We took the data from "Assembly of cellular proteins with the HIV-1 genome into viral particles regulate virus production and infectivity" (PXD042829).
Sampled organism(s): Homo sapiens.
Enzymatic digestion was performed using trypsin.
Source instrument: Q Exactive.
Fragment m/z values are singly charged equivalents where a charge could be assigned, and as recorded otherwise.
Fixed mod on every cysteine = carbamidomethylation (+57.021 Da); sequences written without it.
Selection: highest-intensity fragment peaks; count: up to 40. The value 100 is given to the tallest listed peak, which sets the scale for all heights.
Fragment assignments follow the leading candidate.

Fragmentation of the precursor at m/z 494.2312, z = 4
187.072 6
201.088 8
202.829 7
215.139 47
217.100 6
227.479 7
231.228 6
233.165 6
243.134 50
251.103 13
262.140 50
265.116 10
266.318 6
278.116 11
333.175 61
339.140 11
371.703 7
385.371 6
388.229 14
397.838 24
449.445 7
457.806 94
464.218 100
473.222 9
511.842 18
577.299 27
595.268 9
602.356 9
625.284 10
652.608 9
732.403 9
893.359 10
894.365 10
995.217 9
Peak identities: 464.218 y4, 333.175 y3, 262.140 y2, 243.134 b2, 215.139 a2, 577.299 y5, 278.116 internal YN, 339.140 internal NSH, 187.072 internal AD
Call: LEYNYNSHNVYIMADK, probable
Precursor error: -1.6 ppm; Explained intensity: 53%; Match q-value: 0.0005; Protein: Green fluorescent protein (GFP, P42212); Protein positions: 141-156; Protein's organism: Aequorea victoria; Observed mass: 1972.896 Da; Order not fixed by the main ion series: L1-E2, Y3-Y11, D15-K16